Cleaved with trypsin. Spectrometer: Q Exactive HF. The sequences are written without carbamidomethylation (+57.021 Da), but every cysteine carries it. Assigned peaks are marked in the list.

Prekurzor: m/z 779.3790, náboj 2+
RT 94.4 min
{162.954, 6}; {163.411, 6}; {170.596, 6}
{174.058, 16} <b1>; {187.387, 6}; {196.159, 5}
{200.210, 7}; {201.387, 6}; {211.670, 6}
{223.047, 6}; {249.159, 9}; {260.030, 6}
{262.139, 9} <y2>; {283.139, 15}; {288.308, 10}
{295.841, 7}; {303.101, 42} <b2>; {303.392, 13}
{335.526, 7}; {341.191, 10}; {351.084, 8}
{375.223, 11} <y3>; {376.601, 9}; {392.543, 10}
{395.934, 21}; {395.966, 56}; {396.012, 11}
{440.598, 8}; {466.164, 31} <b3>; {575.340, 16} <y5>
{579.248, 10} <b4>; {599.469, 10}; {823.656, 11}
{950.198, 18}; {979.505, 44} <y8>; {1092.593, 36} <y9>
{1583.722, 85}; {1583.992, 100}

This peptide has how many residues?
12 residues in total.

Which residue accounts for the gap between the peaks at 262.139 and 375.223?
For a gap of 113.084, the match is leucine or isoleucine (L/I), with residue mass 113.084.

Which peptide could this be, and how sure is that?
1. [Acetyl]-MEYLEQFTVIDK - 99%

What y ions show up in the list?
y2, y3, y5, y8 and y9.

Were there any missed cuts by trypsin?
None were missed.